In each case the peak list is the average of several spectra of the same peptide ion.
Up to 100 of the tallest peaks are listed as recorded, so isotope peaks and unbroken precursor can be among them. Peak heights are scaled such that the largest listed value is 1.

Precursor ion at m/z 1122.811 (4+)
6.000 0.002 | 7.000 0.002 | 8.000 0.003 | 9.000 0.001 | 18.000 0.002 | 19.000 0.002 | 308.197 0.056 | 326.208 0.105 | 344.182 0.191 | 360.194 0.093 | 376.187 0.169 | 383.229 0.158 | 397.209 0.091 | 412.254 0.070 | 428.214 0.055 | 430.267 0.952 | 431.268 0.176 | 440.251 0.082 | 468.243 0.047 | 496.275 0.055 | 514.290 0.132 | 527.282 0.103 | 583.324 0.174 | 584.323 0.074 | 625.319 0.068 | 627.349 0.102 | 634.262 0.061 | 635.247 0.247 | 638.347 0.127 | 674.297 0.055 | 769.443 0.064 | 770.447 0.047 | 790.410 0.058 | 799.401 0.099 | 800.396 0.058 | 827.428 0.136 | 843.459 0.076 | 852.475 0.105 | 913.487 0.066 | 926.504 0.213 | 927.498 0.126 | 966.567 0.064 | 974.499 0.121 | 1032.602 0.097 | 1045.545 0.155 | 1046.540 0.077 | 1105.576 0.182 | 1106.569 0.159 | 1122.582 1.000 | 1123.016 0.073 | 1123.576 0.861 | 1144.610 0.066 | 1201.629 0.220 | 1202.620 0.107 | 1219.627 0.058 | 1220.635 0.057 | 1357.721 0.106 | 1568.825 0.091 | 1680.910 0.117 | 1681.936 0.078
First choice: SLADVLGIKPEEIMAIGDQEN[+0.9840]DIAMIEYAGVGVAMDNAIPSVK
Confidence in the match: low, 60%
Not ruled out: none in contention
Peak assignments:
430.267 y4
843.459 y8
974.499 y9
1045.545 y10
1144.610 y11
1201.629 y12
1357.721 y14
769.443 b8
1680.910 b16
412.254 y4-H2O
468.243 b5-H2O
638.347 b7-H2O
431.268 y4 isotope
770.447 b8 isotope
1046.540 y10 isotope
1202.620 y12 isotope
1681.936 b16 isotope

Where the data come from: Sample source (organism): Escherichia coli. Fragmentation = HCD.